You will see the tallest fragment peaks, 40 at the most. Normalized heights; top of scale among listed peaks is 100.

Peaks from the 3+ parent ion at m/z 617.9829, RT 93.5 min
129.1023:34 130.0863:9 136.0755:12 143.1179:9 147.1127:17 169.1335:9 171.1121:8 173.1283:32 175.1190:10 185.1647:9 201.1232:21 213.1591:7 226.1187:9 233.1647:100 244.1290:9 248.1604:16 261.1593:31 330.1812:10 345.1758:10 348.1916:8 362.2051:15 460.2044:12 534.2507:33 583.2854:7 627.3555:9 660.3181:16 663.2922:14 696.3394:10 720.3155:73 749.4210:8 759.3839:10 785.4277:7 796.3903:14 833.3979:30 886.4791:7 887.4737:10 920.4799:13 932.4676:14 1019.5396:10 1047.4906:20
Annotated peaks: y1 = 147.1127, y2 = 248.1604, y3 = 362.2051, y5 = 534.2507, y6 = 663.2922, y7 = 720.3155, y8 = 833.3979, y9 = 932.4676, y10 = 1047.4906, y13(2+) = 696.3394, y15(2+) = 796.3903, b2 = 261.1593, b3 = 348.1916, b8 = 920.4799, b9 = 1019.5396, y1-18 = 129.1023, y1-17 = 130.0863, y3-17 = 345.1758, y4-17 = 460.2044, b3-18 = 330.1812, a2 = 233.1647, int LG-28 = 143.1179, int LG = 171.1121, int LS-28 = 173.1283, int VL-28 = 185.1647, int LS = 201.1232, int VL = 213.1591, int DK = 244.1290
Ranking:
1) FLSLTDKDVLGEGDNTK [99%]
Modifications: none
Formula: C80H130N20O30
Share of listed intensity explained: 84%
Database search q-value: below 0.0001
Source protein: Endoplasmin homolog (LOC100819942, I1MY38)
Position in protein: 121-137
Protein's organism: Glycine max
Neutral mass: 1850.927 Da
Residues the ladder does not order: F1-L2, T5-K7, G13-D14

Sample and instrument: The sample is from Glycine max. The sample: material: leaf; setting: growth chamber, vermiculite; time: 28 days after planting. Proteins were cut into peptides with trypsin. Run on Q Exactive HF.